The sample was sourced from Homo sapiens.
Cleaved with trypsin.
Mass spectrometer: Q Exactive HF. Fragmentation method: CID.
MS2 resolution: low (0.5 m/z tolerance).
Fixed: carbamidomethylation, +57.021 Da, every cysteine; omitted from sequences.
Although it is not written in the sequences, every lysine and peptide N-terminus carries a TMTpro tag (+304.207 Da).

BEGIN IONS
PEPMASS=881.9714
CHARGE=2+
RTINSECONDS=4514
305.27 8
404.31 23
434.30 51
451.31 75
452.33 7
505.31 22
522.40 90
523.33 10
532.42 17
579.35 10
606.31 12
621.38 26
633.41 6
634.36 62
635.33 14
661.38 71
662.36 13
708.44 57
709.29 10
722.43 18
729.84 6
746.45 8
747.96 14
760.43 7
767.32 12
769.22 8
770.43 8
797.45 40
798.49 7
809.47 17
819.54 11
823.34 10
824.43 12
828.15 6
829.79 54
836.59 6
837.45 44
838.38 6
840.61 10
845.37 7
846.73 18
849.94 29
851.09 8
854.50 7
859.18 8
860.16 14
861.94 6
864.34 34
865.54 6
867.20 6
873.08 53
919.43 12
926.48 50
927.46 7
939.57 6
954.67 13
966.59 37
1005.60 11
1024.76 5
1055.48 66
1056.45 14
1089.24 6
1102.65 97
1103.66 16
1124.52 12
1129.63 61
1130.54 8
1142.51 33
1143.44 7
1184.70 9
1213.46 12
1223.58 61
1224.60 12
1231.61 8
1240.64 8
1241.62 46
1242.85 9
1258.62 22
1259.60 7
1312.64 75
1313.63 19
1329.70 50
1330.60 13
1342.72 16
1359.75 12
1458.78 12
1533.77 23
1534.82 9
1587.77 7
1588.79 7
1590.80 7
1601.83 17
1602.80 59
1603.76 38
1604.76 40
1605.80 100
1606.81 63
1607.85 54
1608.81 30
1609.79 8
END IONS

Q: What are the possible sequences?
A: EAEYEESVAK
Probability correct: 99%

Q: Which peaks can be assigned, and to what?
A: {"451.31": "y1", "522.40": "y2", "621.38": "y3", "708.44": "y4", "837.45": "y5", "966.59": "y6", "1129.63": "y7", "1258.62": "y8", "1329.70": "y9", "434.30": "b1", "505.31": "b2", "634.36": "b3", "797.45": "b4", "926.48": "b5", "1055.48": "b6", "1142.51": "b7", "1241.62": "b8", "1312.64": "b9", "819.54": "y5-H2O", "1240.64": "y8-H2O", "1124.52": "b7-H2O", "1223.58": "b8-H2O", "606.31": "a3", "873.08": "precursor-H2O++", "452.33": "y1 isotope", "523.33": "y2 isotope", "635.33": "b3 isotope", "709.29": "y4 isotope", "798.49": "b4 isotope", "838.38": "y5 isotope", "927.46": "b5 isotope", "1056.45": "b6 isotope", "1130.54": "y7 isotope", "1143.44": "b7 isotope", "1224.60": "b8-H2O isotope", "1259.60": "y8 isotope", "1313.63": "b9 isotope", "1330.60": "y9 isotope"}